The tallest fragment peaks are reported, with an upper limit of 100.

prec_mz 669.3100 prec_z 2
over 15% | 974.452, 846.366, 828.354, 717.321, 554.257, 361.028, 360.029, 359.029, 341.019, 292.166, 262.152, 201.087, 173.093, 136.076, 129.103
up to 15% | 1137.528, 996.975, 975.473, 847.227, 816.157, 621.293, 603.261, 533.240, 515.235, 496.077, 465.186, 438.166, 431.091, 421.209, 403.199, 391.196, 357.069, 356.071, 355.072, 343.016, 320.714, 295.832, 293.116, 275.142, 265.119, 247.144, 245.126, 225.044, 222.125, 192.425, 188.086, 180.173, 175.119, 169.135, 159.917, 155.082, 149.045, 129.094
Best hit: AEYKEYYESR
Match confidence: 0.90
Next best: none found
Modifications: none
Formula: C60H84N14O21
Calculated monoisotopic mass: 1336.5935 Da
Taxon: Homo sapiens
Order not fixed by the main ion series: A1-E2
Assigned peaks:
846.366  y6
717.321  y5
262.152  y2
136.076  Imm-Y
292.166  int(YK)
201.087  b2
974.452  y7
554.257  y4
173.093  a2
828.354  y6-H2O
1137.528  y8
175.119  y1
621.293  b5
391.196  y3
421.209  int(EYK)
403.199  int(EYK-H2O)
293.116  int(EY)
265.119  int(EY-CO)
245.126  y2-NH3

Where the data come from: Biological source: Homo sapiens. Fragmentation | HCD.